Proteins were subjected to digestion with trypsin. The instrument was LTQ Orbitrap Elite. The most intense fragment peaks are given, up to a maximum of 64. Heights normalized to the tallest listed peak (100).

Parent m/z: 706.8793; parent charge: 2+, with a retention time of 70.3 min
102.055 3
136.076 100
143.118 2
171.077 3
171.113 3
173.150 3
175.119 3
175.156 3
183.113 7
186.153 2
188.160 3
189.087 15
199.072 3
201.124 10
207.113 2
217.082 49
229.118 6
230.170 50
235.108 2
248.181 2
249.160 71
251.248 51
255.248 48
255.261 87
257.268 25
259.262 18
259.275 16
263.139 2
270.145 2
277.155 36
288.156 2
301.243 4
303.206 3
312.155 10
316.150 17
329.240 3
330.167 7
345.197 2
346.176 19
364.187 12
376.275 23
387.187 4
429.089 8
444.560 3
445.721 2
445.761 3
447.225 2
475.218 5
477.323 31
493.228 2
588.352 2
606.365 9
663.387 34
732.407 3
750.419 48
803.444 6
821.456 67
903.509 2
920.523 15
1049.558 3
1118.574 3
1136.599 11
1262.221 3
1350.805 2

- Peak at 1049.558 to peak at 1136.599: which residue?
  The peaks are 87.041 apart, matching serine (S) with residue mass 87.032.

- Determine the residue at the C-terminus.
  K (lysine).

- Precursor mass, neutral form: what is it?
  Evaluating 2 × (m/z − 1.00728) gives 1411.744 Da.

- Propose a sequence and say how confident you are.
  {"YLSEVASGETK(tmt)": "99%"}

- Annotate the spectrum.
  - immonium Y, 136.076
- a2, 249.160
- y6, 821.456
- tag ion, 230.170
- int. SE, 217.082
- y5, 750.419
- b2, 277.155
- y4, 663.387
- y2, 477.323
- y1, 376.275
- b3-H2O, 346.176
- int. SEV, 316.150
- y7, 920.523
- int. SE-CO, 189.087
- b3, 364.187
- y9, 1136.599
- int. LS, 201.124
- int. LSE-H2O, 312.155
- y3, 606.365
- int. LSE, 330.167
- int. LS-H2O, 183.113
- int. EV, 229.118
- y6-H2O, 803.444
- b4-H2O, 475.218
- int. SEVA, 387.187
- y5-H2O, 732.407
- int. SE-H2O, 199.072
- int. VA, 171.113
- immonium E, 102.055
- y8, 1049.558
- y3-H2O, 588.352
- b4, 493.228
- int. VA-CO, 143.118

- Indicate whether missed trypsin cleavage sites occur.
  None.

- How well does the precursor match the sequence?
  Computed m/z 706.8772, giving +3.0 ppm error.